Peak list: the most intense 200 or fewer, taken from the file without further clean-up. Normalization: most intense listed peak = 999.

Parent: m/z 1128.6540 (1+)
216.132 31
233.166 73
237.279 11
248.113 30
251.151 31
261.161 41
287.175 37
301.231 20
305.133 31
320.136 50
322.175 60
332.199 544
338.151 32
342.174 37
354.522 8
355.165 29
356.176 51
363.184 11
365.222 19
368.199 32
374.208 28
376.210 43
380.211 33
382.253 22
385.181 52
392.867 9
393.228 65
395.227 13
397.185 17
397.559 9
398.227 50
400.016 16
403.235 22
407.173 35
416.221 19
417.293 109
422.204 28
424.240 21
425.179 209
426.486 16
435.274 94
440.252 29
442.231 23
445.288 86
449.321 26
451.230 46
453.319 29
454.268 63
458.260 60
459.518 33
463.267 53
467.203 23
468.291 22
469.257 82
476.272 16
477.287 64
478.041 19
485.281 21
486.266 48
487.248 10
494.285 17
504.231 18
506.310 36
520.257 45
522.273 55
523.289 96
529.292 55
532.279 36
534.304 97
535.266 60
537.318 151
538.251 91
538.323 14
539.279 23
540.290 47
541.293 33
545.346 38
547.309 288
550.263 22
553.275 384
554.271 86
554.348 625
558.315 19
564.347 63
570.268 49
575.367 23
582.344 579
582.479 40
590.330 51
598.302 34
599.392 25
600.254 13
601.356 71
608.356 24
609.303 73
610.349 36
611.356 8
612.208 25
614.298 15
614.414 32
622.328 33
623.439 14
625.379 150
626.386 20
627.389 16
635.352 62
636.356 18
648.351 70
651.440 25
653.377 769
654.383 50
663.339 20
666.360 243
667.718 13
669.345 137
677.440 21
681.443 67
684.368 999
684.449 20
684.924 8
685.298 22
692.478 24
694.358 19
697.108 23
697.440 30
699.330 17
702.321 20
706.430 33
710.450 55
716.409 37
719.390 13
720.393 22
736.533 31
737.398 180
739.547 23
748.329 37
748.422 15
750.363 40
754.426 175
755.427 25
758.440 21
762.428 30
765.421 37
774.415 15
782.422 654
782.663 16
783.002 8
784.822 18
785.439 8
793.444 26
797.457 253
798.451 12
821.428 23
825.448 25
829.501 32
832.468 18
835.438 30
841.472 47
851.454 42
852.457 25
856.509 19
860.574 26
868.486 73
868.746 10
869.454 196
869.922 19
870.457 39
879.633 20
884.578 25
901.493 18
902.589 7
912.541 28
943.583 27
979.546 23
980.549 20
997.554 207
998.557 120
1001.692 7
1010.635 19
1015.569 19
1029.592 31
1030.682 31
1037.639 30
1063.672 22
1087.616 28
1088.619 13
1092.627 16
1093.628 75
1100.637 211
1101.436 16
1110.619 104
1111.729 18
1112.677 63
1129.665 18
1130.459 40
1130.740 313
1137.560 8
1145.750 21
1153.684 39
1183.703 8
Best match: FIAIHAESKL
How sure: confident, 99%
Could also be: none close
Modified residues: none | Chemical formula: C53H85N13O14 | Bond coverage: 8 of 9 | Neutral mass: 1127.647 Da | Order taken from the database: F1-I2
Fragment assignments: 684.368 (y6), 653.377 (b6), 782.422 (b7), 554.348 (a5), 582.344 (b5), 332.199 (b3), 547.309 (y5), 797.457 (y7), 666.360 (y6-H2O), 425.179 (int HAES), 997.554 (b9), 869.454 (b8), 754.426 (a7), 625.379 (a6), 998.557 (b9 M+1), 417.293 (a4), 1110.619 (precursor-H2O), 435.274 (int IAIH), 445.288 (b4), 233.166 (a2), 868.486 (y8), 393.228 (int AIHA), 458.260 (y4-H2O), 529.292 (y5-H2O), 654.383 (b6 M+1), 320.136 (int HAE-H2O), 841.472 (a8), 451.230 (int IHAE), 851.454 (b8-H2O), 261.161 (b2), 870.457 (b8 M+1), 338.151 (int HAE), 216.132 (int SK), 251.151 (int IH), 852.457 (b8-H2O M+1), 755.427 (a7 M+1), 979.546 (b9-H2O), 980.549 (b9-H2O M+1), 626.386 (a6 M+1), 416.221 (int AESK), 627.389 (a6 M+2), 476.272 (y4), 798.451 (y7 M+1)

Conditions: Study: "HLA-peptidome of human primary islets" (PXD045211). The specimen is from Homo sapiens. The sample: material: pancreatic islets; clinical group: non-diabetic donor; treatment: none (untreated); extract: HLA class I-bound peptides (W6/32 immunoprecipitation). The spectra come from peptides that were not subjected to protease digestion. Data acquired on timsTOF SCP.